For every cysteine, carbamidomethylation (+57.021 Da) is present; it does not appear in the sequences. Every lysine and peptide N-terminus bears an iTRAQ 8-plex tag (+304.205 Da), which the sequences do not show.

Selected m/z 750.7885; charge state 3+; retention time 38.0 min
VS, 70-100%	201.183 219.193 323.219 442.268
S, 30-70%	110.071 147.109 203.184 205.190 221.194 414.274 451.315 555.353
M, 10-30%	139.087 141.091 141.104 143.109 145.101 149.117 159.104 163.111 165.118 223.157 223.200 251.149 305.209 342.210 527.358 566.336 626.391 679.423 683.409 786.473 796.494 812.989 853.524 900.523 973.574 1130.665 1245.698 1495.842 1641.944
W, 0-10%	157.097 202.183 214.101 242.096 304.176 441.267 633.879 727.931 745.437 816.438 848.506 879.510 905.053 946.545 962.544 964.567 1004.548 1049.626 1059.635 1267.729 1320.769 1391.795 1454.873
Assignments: no assignments
Peptide: unidentified
Neutral mass: 2249.344 Da

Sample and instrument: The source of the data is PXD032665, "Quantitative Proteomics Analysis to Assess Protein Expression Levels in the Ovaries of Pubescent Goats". The sample under study is from Capra hircus. Sample conditions: strain: Anhui white goat; material: ovary; itraq mix: prepubertal and pubertal ovaries. The digest was prepared with trypsin. Spectra were acquired on Q Exactive HF.